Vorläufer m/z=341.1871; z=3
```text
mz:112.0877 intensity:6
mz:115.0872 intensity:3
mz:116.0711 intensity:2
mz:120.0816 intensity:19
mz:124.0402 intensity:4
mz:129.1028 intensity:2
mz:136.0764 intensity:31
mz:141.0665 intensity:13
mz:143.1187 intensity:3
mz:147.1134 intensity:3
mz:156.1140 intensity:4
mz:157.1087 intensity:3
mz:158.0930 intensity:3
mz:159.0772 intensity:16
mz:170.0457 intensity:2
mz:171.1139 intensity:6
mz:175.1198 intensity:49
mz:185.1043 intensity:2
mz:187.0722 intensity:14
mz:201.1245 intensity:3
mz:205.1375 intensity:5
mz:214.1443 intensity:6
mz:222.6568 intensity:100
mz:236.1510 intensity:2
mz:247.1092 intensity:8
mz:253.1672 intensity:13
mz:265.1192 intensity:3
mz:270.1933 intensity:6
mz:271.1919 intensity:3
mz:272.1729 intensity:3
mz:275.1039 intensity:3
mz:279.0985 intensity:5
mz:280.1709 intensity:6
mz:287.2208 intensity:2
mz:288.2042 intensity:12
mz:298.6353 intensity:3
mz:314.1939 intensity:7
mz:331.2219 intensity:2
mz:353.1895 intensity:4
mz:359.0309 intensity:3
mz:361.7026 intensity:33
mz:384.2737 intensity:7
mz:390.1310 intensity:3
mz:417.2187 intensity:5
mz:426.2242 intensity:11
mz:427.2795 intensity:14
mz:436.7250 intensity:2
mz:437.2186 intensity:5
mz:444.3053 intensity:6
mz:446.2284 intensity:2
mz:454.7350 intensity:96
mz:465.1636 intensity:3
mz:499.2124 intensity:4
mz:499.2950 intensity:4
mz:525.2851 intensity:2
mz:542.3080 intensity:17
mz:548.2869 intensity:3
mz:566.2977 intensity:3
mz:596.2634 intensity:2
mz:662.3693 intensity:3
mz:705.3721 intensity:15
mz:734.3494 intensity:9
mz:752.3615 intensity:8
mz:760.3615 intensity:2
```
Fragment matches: 175.1198 = y1, 331.2219 = y2, 444.3053 = y3, 222.6568 = y3²⁺, 280.1709 = y4²⁺, 361.7026 = y5²⁺, 426.2242 = y6²⁺, 454.7350 = y7²⁺, 171.1139 = b2, 157.1087 = y1-H2O, 158.0930 = y1-NH3, 314.1939 = y2-NH3, 427.2795 = y3-NH3, 214.1443 = y3-NH3²⁺, 542.3080 = y4-NH3, 705.3721 = y5-NH3, 353.1895 = y5-NH3²⁺, 417.2187 = y6-H2O²⁺, 143.1187 = a2, 159.0772 = GE-CO internal, 187.0722 = GE internal, 270.1933 = LR internal, 279.0985 = YD internal, 465.1636 = GEYD internal, 548.2869 = YDLR internal, 112.0877 = R-NH3 immonium, 136.0764 = Y immonium
Proposed sequence: LGEYDLRR (0.99)
Modifications: none
Molecular formula: C44H72N14O14
Theoretical neutral mass: 1020.5352 Da
Intensity explained: 73%
Protein's organism: Homo sapiens

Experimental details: Taxon: Homo sapiens. Protein cleavage by trypsin. Dissociation method: HCD.